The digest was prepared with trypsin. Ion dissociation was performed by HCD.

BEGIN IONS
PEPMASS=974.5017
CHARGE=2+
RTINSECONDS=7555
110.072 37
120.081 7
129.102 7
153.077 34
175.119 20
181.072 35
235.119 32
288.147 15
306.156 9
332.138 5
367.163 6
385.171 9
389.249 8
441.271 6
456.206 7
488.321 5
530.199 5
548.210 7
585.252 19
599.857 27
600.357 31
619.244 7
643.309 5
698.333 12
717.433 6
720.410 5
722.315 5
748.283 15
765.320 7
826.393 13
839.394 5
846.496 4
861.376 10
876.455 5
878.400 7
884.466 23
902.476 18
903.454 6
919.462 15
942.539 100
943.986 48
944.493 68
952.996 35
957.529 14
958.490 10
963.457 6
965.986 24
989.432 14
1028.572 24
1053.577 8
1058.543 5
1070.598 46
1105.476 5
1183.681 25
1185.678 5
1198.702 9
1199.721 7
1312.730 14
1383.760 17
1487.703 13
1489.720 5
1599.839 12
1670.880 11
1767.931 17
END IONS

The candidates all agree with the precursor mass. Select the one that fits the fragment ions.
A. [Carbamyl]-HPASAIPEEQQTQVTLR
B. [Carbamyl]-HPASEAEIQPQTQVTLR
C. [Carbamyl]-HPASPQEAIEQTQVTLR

B: [Carbamyl]-HPASEAEIQPQTQVTLR.

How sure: very strong
Ion assignments: 110.072 imm. H; 153.077 a1; 175.119 y1; 181.072 b1; 385.171 internal PASE; 389.249 y3; 488.321 y4; 585.252 internal PASEAE; 717.433 y6; 765.320 b7; 878.400 b8; 884.466 y16 2+; 942.539 y8; 965.986 prec-NH3 2+; 989.432 b9-NH3; 1053.577 y9-NH3; 1070.598 y9; 1183.681 y10; 1312.730 y11; 1383.760 y12; 1599.839 y14; 1670.880 y15; 1767.931 y16